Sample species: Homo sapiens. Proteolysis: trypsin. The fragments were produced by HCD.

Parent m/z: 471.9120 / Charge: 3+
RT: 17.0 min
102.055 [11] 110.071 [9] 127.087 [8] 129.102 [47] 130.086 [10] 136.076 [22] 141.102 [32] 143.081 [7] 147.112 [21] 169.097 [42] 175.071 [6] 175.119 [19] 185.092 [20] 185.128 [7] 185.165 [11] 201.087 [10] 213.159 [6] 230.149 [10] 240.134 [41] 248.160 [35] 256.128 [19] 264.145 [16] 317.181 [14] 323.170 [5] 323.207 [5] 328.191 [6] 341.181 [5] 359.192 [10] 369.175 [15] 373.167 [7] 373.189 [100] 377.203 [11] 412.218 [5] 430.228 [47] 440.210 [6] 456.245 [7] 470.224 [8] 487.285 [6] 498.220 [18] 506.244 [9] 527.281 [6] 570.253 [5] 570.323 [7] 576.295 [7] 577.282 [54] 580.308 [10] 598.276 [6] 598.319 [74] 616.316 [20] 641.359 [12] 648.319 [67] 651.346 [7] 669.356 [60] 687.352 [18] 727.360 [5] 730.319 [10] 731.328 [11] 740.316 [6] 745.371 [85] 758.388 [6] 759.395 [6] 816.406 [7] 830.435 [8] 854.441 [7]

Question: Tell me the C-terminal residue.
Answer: Lysine (K).

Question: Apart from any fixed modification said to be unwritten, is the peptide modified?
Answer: Yes: deamidation on Q11.

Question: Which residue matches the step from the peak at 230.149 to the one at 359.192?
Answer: Peak-to-peak difference 129.043; matches glutamate (E), residue mass 129.043.

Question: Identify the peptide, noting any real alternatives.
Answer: KTEAPAAPAAQ[+0.9840]ETK - high

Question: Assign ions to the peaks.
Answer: imm. E 102.055; y1-H2O 129.102; y1-NH3 130.086; internal-AP-CO 141.102; internal-AA 143.081; y1 147.112; internal-AP 169.097; internal-EA 201.087; b2 230.149; internal-APA 240.134; y2 248.160; b5++ 264.145; b3-H2O 341.181; b3 359.192; internal-EAPA 369.175; y7++ 373.189; y3 377.203; b4-H2O 412.218; b4 430.228; internal-PAAQ[+0.9840]E 498.220; y4 506.244; b5 527.281; a6 570.323; y5 577.282; b6-H2O 580.308; b6 598.319; a7 641.359; y6 648.319; b7-H2O 651.346; b7 669.356; y7-H2O 727.360; y7 745.371; y8 816.406

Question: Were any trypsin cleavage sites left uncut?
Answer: 1 missed, following K1.

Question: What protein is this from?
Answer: Brain acid soluble protein 1 (BASP1, P80723), residues 150 to 163.